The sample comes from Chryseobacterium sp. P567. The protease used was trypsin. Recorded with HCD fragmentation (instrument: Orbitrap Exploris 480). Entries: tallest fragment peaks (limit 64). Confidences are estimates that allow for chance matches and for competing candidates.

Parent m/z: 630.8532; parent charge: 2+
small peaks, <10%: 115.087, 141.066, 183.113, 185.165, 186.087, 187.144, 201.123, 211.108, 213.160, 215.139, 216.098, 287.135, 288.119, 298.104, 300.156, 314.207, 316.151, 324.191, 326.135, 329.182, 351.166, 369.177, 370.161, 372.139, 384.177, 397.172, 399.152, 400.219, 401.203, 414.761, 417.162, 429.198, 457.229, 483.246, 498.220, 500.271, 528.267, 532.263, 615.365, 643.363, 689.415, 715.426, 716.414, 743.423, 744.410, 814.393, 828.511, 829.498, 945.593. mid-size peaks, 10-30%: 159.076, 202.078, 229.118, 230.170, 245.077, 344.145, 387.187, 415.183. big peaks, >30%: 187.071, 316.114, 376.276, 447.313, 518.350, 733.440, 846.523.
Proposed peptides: {"ADEVLTNAAK[TMT6plex]": "99%"}
Modifications: a TMT 6/10/11-plex tag on K10; Molecular formula: C51[13C]4H94N13[15N]O19; Precursor mass error: -0.5 ppm; Explained intensity: 89%; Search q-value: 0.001; Measured neutral mass: 1259.692 Da; Order taken from the database: A1-D2, T6-N7
Annotated peaks:
- 159.076: a2
- 185.165: int. VL-28
- 186.087: int. NA
- 187.071: b2
- 187.144: int. LT-28
- 201.123: int. EV-28
- 211.108: int. EV-18
- 213.160: int. VL
- 215.139: int. LT
- 216.098: int. TN
- 229.118: int. EV
- 230.170: intact tag
- 245.077: int. DE
- 287.135: int. TNA
- 288.119: a3
- 298.104: b3-18
- 314.207: int. VLT
- 316.114: b3
- 326.135: int. DEV-18
- 329.182: int. LTN
- 344.145: int. DEV
- 376.276: y1
- 387.187: a4
- 397.172: b4-18
- 400.219: int. LTNA
- 414.761: y6-18^2
- 415.183: b4
- 447.313: y2
- 457.229: int. DEVL
- 500.271: a5
- 518.350: y3
- 528.267: b5
- 615.365: y4-17
- 715.426: y5-18
- 716.414: y5-17
- 733.440: y5
- 814.393: b8
- 828.511: y6-18
- 829.498: y6-17
- 846.523: y6
- 945.593: y7